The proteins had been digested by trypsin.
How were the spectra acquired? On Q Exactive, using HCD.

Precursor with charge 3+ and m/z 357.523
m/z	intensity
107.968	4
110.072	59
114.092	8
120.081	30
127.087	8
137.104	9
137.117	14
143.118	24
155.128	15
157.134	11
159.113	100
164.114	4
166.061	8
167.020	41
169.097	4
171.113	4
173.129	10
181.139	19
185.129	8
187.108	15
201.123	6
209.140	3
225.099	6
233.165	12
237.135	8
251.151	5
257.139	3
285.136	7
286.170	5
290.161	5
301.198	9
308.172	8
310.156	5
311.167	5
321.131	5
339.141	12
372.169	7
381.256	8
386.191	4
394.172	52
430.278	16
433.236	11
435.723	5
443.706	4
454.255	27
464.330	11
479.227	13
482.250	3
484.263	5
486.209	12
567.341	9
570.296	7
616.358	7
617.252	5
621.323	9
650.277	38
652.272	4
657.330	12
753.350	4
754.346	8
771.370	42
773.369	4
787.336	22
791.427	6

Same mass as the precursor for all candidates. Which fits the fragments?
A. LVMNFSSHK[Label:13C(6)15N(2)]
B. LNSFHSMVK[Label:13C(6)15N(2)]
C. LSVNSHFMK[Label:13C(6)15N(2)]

C: LSVNSHFMK[Label:13C(6)15N(2)]. Ion types: b and y; matched: 1 for A, 1 for B and 9 for C.

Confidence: 99%
Peak identities: H immonium 110.072 | F immonium 120.081 | y1-H2O 137.117 | y1 155.128 | a2 173.129 | b2 201.123 | y2 286.170 | int. NSH-H2O 321.131 | int. NSH 339.141 | int. SHF 372.169 | y6++ 386.191 | y3 433.236 | y7++ 435.723 | int. NSHF 486.209 | y4 570.296 | y5 657.330 | y6-H2O 753.350 | y6-NH3 754.346 | y6 771.370